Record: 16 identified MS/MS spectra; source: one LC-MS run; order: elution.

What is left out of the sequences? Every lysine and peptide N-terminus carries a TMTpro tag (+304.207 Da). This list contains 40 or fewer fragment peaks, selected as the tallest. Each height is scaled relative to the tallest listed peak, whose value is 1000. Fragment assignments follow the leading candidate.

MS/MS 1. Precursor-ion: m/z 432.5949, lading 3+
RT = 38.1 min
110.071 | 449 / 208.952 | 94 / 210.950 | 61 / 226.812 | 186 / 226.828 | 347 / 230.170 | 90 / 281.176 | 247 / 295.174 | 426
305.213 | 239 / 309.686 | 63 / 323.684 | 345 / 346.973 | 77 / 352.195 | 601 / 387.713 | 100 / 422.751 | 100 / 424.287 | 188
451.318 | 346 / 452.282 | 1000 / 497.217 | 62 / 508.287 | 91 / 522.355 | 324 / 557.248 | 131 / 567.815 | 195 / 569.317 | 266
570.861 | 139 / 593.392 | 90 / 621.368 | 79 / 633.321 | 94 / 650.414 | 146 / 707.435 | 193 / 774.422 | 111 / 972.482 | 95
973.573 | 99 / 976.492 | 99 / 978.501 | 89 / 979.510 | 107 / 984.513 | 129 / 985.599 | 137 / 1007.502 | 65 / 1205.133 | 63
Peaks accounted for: 451.318 = y1 +K; 522.355 = y2 +A; 593.392 = y3 +A; 650.414 = y4 +G; 707.435 = y5 +G; 422.751 = y6(2+) +H; 452.282 = b1 +F; 295.174 = b2(2+) +H; 323.684 = b3(2+) +G; 352.195 = b4(2+) +G; 774.422 = b5 +A; 387.713 = b5(2+); 424.287 = a1; 110.071 = immonium H; 305.213 = intact tag
First choice: FHGGAAK (firm)

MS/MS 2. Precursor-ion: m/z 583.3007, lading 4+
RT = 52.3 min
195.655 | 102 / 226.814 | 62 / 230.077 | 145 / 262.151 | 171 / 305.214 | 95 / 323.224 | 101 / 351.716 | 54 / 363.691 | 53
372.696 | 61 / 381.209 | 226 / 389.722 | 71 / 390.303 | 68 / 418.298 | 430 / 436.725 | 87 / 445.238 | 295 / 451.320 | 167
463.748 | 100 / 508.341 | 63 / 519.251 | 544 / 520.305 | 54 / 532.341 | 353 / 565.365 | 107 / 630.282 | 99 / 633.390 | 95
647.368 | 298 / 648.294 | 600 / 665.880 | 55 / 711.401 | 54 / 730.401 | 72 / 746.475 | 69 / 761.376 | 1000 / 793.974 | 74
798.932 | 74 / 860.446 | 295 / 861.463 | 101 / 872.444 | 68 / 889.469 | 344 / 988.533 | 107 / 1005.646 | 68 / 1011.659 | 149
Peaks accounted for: 451.320 = y1 +K; 711.401 = y3 +EM; 418.298 = b1 +L; 532.341 = b2 +N; 647.368 = b3 +D; 390.303 = a1; 305.214 = intact tag
First choice: LNDVEYHESIDEMK (good)
Looks chimeric with: INDNQVIEGAESR/3 at m/z 583.64, with 262.151 = y2; 519.251 = y5; 648.294 = y6; 761.376 = y7; 860.446 = y8; 889.469 = b5; 988.533 = b6

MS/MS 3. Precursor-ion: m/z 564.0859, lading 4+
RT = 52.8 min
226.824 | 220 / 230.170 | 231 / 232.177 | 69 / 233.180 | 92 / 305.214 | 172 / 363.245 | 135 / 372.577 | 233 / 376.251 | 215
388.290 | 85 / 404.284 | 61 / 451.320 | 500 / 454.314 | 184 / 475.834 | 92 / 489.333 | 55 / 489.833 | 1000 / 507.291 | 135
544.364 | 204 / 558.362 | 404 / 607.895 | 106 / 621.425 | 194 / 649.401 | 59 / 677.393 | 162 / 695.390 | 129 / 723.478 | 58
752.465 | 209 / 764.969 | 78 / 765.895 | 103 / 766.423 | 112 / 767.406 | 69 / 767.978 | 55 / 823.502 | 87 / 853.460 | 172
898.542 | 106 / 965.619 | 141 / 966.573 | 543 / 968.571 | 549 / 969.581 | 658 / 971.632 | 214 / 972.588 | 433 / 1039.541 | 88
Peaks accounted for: 451.320 = y1 +K; 695.390 = y3 +DE; 766.423 = y4 +A; 853.460 = y5 +S; 1039.541 = y6 +W; 454.314 = b3(2+) +KVA; 489.833 = b4(2+) +A; 558.362 = b5(2+) +H; 372.577 = b5(3+); 607.895 = b6(2+) +V; 305.214 = intact tag
First choice: KVAAHVWSADEK (firm)

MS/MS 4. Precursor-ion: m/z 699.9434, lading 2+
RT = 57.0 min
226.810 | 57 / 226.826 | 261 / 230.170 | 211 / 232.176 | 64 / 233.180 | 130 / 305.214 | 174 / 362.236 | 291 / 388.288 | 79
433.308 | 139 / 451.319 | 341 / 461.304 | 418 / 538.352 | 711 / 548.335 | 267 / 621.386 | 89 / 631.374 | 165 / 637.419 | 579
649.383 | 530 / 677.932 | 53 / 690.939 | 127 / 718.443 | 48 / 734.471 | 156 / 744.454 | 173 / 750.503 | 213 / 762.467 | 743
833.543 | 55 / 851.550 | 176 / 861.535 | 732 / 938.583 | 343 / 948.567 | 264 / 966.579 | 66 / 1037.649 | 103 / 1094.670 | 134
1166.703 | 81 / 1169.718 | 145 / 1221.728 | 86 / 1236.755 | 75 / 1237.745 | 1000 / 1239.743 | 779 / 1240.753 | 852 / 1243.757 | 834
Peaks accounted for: 451.319 = y1 +K; 538.352 = y2 +S; 637.419 = y3 +V; 750.503 = y4 +I; 851.550 = y5 +T; 938.583 = y6 +S; 1037.649 = y7 +V; 362.236 = b1 +G; 461.304 = b2 +V; 548.335 = b3 +S; 649.383 = b4 +T; 762.467 = b5 +I; 861.535 = b6 +V; 948.567 = b7 +S; 833.543 = y5-H2O; 631.374 = b4-H2O; 744.454 = b5-H2O; 433.308 = a2; 621.386 = a4; 734.471 = a5; 690.939 = precursor-H2O(2+); 305.214 = intact tag
First choice: GVSTIVSK (firm)

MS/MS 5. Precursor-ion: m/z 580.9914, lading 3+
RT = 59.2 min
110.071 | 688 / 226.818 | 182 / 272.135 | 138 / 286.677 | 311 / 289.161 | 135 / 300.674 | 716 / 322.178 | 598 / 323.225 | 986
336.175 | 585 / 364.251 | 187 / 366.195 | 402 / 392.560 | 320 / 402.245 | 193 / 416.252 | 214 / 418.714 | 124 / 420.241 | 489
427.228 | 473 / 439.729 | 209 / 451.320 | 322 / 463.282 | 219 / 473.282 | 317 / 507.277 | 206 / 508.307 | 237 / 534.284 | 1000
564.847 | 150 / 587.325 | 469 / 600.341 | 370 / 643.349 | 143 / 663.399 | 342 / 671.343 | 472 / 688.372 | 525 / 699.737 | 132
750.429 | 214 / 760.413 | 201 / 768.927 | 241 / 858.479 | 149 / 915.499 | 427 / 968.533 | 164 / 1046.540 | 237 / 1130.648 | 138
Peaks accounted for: 451.320 = y1 +K; 663.399 = y3 +PD; 750.429 = y4 +S; 463.282 = b2 +AS; 600.341 = b3 +H; 300.674 = b3(2+); 366.195 = b4(2+) +M; 439.729 = b5(2+) +F; 110.071 = immonium H
First choice: ASHMFLSPDK (firm)

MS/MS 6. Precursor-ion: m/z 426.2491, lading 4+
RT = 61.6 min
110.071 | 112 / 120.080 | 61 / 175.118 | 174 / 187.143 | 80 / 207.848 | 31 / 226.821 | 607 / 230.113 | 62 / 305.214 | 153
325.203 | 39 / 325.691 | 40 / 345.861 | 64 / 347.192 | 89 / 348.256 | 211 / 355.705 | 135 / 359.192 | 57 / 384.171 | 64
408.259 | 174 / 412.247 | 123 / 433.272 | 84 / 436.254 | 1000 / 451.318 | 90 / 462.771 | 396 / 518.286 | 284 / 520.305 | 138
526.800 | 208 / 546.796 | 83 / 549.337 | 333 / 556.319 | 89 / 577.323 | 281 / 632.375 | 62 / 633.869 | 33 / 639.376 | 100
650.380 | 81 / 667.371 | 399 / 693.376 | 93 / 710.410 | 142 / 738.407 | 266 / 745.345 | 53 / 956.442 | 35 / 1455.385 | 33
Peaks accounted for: 175.118 = y1 +R; 710.410 = y5; 355.705 = y5(2+); 412.247 = y6(2+) +L; 462.771 = y7(2+) +T; 526.800 = y8(2+) +Q; 577.323 = y9(2+) +T; 633.869 = y10(2+) +I; 436.254 = b1 +M; 549.337 = b2 +I; 650.380 = b3 +T; 556.319 = y4-NH3; 693.376 = y5-NH3; 347.192 = y5-NH3(2+); 518.286 = y8-NH3(2+); 632.375 = b3-H2O; 408.259 = a1; 230.113 = TQ internal; 110.071 = immonium H; 305.214 = intact tag
First choice: MITQTLHELRR (firm)

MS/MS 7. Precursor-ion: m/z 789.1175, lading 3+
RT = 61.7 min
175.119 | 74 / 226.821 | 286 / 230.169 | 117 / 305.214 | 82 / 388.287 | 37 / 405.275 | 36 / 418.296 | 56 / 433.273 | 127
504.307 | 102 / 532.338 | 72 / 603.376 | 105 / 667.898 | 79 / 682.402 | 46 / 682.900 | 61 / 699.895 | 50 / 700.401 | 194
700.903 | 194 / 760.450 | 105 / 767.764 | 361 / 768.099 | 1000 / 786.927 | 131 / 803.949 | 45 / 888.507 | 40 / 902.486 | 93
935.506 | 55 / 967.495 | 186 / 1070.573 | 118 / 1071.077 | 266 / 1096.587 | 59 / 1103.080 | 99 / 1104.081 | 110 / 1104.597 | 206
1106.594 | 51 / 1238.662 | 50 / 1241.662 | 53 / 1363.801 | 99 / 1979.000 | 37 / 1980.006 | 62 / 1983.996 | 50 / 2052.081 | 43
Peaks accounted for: 175.119 = y1 +R; 1363.801 = y10; 682.402 = y10(2+); 418.296 = b1 +L; 532.338 = b2 +N; 760.450 = b4 +ID; 888.507 = b5 +Q; 305.214 = intact tag; 682.900 = y10(2+) M+1
First choice: LNIDQNPGTAPKYGIR (good)

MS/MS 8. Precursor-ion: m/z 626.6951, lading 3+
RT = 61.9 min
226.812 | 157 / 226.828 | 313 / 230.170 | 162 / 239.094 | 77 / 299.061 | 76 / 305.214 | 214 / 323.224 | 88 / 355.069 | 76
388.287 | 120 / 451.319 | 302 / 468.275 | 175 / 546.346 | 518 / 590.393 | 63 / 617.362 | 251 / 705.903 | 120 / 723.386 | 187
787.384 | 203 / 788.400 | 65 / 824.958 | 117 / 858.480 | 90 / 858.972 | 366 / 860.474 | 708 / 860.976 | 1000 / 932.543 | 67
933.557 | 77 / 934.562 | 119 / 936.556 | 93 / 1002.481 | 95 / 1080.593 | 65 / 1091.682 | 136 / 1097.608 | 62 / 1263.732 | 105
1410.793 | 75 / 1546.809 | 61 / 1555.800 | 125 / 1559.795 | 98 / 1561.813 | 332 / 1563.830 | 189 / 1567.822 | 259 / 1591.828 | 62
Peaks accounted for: 451.319 = y1 +K; 1091.682 = y8; 546.346 = y8(2+); 1263.732 = y10 +GD; 1410.793 = y11 +F; 705.903 = y11(2+); 468.275 = b1 +Y; 787.384 = b4 +FGD; 1002.481 = b7 +GTG; 590.393 = y2-NH3; 305.214 = intact tag
First choice: YFGDGTGVGLRK (good)

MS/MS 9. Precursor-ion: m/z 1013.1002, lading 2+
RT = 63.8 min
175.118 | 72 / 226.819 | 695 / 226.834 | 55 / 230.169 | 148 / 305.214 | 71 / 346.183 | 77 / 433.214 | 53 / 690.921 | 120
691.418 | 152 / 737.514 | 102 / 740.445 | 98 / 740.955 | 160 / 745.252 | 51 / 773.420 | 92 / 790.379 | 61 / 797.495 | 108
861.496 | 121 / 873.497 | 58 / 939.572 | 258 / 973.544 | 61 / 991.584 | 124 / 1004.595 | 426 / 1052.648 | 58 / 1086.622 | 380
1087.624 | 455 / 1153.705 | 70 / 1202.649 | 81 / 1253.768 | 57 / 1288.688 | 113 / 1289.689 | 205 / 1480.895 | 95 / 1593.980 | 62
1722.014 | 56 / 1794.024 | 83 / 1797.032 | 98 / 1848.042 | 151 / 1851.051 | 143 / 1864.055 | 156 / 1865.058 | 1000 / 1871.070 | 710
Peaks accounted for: 175.118 = y1 +R; 346.183 = y3 +GN; 433.214 = y4 +S; 773.420 = y8; 973.544 = y10 +TV; 1086.622 = y11 +L; 1288.688 = y13 +SD; 737.514 = b1 +K; 939.572 = b3 +SD; 1052.648 = b4 +L; 1153.705 = b5 +T; 690.921 = b8(2+) +VGA; 740.445 = b9(2+) +V; 1851.051 = b13; 1004.595 = precursor-NH3(2+); 305.214 = intact tag; 691.418 = b8(2+) M+1; 1087.624 = y11 M+1
First choice: KSDLTVGAVLSGNR (firm)

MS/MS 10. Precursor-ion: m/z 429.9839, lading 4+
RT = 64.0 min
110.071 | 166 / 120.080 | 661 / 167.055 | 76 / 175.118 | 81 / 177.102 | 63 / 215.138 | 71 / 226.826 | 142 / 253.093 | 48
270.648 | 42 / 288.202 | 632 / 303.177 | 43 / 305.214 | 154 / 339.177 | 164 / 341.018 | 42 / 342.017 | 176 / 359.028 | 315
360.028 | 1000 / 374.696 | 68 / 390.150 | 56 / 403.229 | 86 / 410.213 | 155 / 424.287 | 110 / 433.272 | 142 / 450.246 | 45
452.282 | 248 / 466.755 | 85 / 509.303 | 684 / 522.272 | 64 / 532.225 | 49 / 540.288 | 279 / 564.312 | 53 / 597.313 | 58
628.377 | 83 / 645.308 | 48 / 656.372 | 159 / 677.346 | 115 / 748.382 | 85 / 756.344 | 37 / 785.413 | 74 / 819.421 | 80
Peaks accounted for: 175.118 = y1 +R; 288.202 = y2 +L; 403.229 = y3 +D; 540.288 = y4 +H; 270.648 = y4(2+); 677.346 = y5 +H; 339.177 = y5(2+); 748.382 = y6 +A; 374.696 = y6(2+); 819.421 = y7 +A; 410.213 = y7(2+); 466.755 = y8(2+) +L; 452.282 = b1 +F; 509.303 = b2 +G; 656.372 = b3 +F; 785.413 = b4 +E; 522.272 = y4-H2O; 424.287 = a1; 628.377 = a3; 253.093 = HD internal; 390.150 = HHD internal; 110.071 = immonium H; 120.080 = immonium F; 305.214 = intact tag
First choice: FGFELAAHHDLR (firm)

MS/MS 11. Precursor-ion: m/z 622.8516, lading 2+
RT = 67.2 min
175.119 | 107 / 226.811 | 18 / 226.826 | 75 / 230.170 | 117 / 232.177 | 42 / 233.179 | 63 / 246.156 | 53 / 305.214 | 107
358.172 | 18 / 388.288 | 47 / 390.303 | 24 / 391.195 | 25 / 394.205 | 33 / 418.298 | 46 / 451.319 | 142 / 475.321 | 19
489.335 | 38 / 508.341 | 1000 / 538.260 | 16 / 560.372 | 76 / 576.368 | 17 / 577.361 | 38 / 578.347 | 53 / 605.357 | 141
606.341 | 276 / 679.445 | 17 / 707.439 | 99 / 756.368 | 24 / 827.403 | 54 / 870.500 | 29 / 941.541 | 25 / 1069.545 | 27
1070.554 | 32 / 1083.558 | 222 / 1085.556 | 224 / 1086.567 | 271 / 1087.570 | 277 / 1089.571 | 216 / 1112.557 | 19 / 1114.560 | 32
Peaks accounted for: 175.119 = y1 +R; 538.260 = y4 +YAE; 756.368 = y6 +AF; 827.403 = y7 +A; 418.298 = b1 +L; 489.335 = b2 +A; 560.372 = b3 +A; 707.439 = b4 +F; 870.500 = b5 +Y; 941.541 = b6 +A; 358.172 = y3-NH3; 390.303 = a1; 679.445 = a4; 305.214 = intact tag
First choice: LAAFYAER (good)

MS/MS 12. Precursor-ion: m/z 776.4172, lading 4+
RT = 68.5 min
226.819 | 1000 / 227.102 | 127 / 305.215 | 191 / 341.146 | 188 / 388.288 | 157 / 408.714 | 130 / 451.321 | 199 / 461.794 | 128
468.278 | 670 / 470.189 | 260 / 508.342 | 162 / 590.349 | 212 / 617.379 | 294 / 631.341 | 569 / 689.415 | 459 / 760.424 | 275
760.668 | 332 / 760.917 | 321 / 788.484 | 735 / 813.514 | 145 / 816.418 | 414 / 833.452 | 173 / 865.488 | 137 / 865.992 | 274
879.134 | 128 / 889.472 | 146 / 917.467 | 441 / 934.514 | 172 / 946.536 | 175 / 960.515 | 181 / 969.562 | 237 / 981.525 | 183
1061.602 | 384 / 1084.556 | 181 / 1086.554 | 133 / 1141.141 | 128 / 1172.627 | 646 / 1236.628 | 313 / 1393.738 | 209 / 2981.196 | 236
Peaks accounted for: 1236.628 = y10; 1172.627 = y18(2+); 879.134 = y20(3+) +YQ; 468.278 = b1 +Y; 631.341 = b2 +Y; 816.418 = b4 +QG; 917.467 = b5 +T; 865.488 = b10(2+); 617.379 = y5-CH4SO; 833.452 = y7-CH4SO; 946.536 = y8-CH4SO; 889.472 = a5; 760.424 = precursor-CH4SO(4+); 813.514 = PSPVK internal; 305.215 = intact tag; 760.668 = precursor-CH4SO(4+) M+1; 760.917 = precursor-CH4SO(4+) M+2; 865.992 = b10(2+) M+1
First choice: YYQGTPSPVKHPELTDM(ox)VIFR (good)

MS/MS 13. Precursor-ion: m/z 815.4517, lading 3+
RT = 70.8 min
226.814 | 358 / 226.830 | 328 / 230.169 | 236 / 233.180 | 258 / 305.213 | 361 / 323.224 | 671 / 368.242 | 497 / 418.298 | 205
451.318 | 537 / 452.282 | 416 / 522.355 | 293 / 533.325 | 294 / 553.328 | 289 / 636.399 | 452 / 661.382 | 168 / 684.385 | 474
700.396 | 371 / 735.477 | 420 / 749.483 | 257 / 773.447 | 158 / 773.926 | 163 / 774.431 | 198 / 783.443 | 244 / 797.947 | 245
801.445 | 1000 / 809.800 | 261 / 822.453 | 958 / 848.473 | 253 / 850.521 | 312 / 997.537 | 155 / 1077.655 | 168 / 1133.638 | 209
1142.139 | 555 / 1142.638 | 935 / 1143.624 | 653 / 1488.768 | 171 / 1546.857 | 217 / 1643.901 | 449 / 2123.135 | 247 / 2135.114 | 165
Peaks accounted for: 451.318 = y1 +K; 735.477 = y3 +QR; 368.242 = y3(2+); 1546.857 = y11; 773.926 = y11(2+); 1643.901 = y12 +P; 822.453 = y12(2+); 452.282 = b1 +F; 553.328 = b2 +T; 700.396 = b3 +F; 801.445 = b4 +T; 773.447 = a4; 305.213 = intact tag; 774.431 = y11(2+) M+1
First choice: FTFTPPQGVTVDDQRK (firm)

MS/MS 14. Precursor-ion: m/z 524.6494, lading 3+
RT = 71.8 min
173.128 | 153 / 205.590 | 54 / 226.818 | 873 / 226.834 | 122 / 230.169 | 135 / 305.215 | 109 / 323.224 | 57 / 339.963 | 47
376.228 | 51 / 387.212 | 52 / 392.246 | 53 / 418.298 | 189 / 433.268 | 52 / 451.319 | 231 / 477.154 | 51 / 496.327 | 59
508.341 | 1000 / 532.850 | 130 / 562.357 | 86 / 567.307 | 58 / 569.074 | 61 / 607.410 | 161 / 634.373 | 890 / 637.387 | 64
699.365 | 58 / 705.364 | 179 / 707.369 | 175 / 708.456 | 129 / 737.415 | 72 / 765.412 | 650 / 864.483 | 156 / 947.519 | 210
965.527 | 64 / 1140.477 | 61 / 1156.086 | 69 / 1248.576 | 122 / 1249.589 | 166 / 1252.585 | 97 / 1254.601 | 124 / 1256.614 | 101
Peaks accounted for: 451.319 = y1 +K; 508.341 = y2 +G; 607.410 = y3 +V; 708.456 = y4 +T; 418.298 = b1 +L; 634.373 = b3 +TD; 765.412 = b4 +M; 864.483 = b5 +V; 965.527 = b6 +T; 947.519 = b6-H2O; 737.415 = a4; 305.215 = intact tag
First choice: LTDMVTVGK (firm)

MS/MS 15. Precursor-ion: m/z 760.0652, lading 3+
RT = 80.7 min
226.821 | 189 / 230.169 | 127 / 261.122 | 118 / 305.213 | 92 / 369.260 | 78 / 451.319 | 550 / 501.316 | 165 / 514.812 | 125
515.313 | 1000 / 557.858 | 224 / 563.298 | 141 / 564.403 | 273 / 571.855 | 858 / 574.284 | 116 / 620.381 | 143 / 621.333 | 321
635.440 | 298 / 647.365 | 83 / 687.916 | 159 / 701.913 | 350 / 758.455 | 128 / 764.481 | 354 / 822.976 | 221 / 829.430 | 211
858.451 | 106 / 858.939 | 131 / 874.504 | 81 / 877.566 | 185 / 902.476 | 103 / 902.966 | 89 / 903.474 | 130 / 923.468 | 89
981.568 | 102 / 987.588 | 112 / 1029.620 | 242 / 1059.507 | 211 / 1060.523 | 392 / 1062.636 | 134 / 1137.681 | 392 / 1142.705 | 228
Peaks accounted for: 621.333 = y5; 858.451 = y14(2+); 563.298 = b2 +EE; 902.476 = b5 +PLE; 829.430 = b11(2+); 902.966 = b12(2+) +F; 305.213 = intact tag; 903.474 = b12(2+) M+1
First choice: EEPLEILREEDFVAER (good)
Looks chimeric with: KYEIPYIEAIK/3 at m/z 760.46, with 451.319 = y1; 564.403 = y2; 635.440 = y3; 764.481 = y4; 877.566 = y5; 1029.620 = b3; 1137.681 = y7; 1142.705 = b4

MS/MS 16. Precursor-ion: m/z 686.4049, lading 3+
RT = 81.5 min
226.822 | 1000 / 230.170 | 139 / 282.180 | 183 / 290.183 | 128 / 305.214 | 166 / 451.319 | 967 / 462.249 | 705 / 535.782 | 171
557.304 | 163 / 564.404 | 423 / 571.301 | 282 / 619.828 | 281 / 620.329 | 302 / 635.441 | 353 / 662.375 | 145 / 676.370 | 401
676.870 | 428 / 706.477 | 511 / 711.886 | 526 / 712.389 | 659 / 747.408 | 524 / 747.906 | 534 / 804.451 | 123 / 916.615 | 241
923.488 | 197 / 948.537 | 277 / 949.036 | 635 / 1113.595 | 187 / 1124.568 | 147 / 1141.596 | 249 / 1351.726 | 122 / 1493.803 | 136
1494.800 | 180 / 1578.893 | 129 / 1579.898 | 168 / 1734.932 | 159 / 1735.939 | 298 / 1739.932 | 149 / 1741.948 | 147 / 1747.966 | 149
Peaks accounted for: 451.319 = y1 +K; 564.404 = y2 +I; 635.441 = y3 +A; 706.477 = y4 +A; 916.615 = y6 +PL; 923.488 = b5; 462.249 = b5(2+); 535.782 = b6(2+) +F; 1141.596 = b7 +A; 571.301 = b7(2+); 619.828 = b8(2+) +P; 1351.726 = b9 +L; 676.370 = b9(2+); 711.886 = b10(2+) +A; 1493.803 = b11 +A; 747.408 = b11(2+); 1124.568 = b7-NH3; 1113.595 = a7; 282.180 = APL internal; 305.214 = intact tag; 620.329 = b8(2+) M+1; 676.870 = b9(2+) M+1; 712.389 = b10(2+) M+1; 747.906 = b11(2+) M+1; 1494.800 = b11 M+1
First choice: AFREDFAPLAAIK (firm)

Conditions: The proteins were cleaved with trypsin. Data were collected on Orbitrap Fusion Lumos.